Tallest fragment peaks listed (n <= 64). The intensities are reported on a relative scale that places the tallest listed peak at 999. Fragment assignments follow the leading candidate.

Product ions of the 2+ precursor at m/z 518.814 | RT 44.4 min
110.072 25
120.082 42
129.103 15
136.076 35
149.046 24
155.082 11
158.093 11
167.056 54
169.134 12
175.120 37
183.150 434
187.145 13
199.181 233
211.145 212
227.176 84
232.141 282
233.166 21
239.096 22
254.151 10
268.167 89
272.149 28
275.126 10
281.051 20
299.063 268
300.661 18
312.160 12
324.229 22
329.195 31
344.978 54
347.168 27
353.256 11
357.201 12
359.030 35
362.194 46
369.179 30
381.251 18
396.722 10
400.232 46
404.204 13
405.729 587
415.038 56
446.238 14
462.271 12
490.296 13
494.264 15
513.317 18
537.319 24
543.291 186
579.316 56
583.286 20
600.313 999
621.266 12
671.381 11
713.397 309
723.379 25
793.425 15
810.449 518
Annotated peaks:
175.120	y1 +R
232.141	y2 +G
347.168	y3 +D
446.238	y4 +V
543.291	y5 +P
272.149	y5^2+
600.313	y6 +G
300.661	y6^2+
713.397	y7 +L
357.201	y7^2+
810.449	y8 +P
405.729	y8^2+
462.271	y9^2+ +L
227.176	b2 +LL
324.229	b3 +P
158.093	y1-NH3
583.286	y6-NH3
793.425	y8-NH3
396.722	y8-H2O^2+
199.181	a2
155.082	int GP
183.150	int LP-CO
211.145	int LP
254.151	int GPV
268.167	int PLG
369.179	int GPVD
381.251	int LPLG
579.316	int PLGPVD
Candidate sequences:
1) LLPLGPVDGR	0.99
Molecular formula: C47H81N13O13
Calculated monoisotopic mass: 1035.6077 Da
Intensity explained: 81%
Cleavages seen: 9 of 9
Organism: Homo sapiens
Neutral mass: 1035.613 Da
Order not shown by the fragments: none

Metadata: organism=Homo sapiens. These are HCD spectra.